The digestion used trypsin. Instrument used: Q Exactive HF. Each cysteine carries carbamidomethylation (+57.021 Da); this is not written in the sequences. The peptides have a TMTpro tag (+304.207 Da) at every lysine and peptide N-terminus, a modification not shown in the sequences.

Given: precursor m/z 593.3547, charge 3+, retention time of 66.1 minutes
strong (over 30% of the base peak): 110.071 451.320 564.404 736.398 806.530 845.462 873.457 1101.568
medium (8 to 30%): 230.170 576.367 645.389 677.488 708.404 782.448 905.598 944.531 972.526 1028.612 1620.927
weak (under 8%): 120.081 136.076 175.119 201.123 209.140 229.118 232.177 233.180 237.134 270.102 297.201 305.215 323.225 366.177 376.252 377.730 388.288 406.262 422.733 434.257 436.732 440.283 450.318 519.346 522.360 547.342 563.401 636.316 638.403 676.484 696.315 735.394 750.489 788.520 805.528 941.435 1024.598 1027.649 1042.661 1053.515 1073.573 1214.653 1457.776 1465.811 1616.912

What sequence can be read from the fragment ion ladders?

With m/z 593.3547 and charge 3+, the precursor has a neutral mass of 1777.042 Da.

With water plus a proton (19.018) as the starting point, the y ladder from the C-terminus reads:
y1 451.320: +432.302 = K(+304.21)
y2 564.404: +113.084 = L/I
y3 677.488: +113.084 = L/I
y4 806.530: +129.042 = E
y5 905.598: +99.068 = V
y6 1042.661: +137.063 = H
Interval from the last y ion to the full peptide (MH+): 735.39 = unidentified residues

Series: b; read from: N-terminus; start: a proton (1.007):
b1 406.262: +405.255 = T with the terminal +304.21
b2 519.346: +113.084 = L/I
b3 576.367: +57.021 = G
b4 736.398: +160.031 = C(+57.02)
b5 873.457: +137.059 = H
b6 972.526: +99.069 = V
b7 1101.568: +129.042 = E
b8 1214.653: +113.085 = L/I
The whole peptide (MH+ - H2O) lies 545.39 above the last b ion, matching a gap, perhaps K(+304.21) + L/I

TLGCHVEILK is the matched peptide, and its calculated mass is 1777.042 Da. The masses do not tell L from I, so that choice is not read from the ladders.

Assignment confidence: confident, 99%
Fragment ions:
- 110.07: Imm-H
- 201.12: internal-VE-CO
- 209.14: internal-HV-CO
- 229.12: internal-VE
- 237.13: internal-HV
- 305.22: whole tag
- 366.18: internal-HVE
- 406.26: b1
- 451.32: y1
- 519.35: b2
- 564.40: y2
- 576.37: b3
- 677.49: y3
- 708.40: a4
- 736.40: b4
- 788.52: y4-H2O
- 806.53: y4
- 845.46: a5
- 873.46: b5
- 905.60: y5
- 944.53: a6
- 972.53: b6
- 1042.66: y6
- 1073.57: a7
- 1101.57: b7
- 1214.65: b8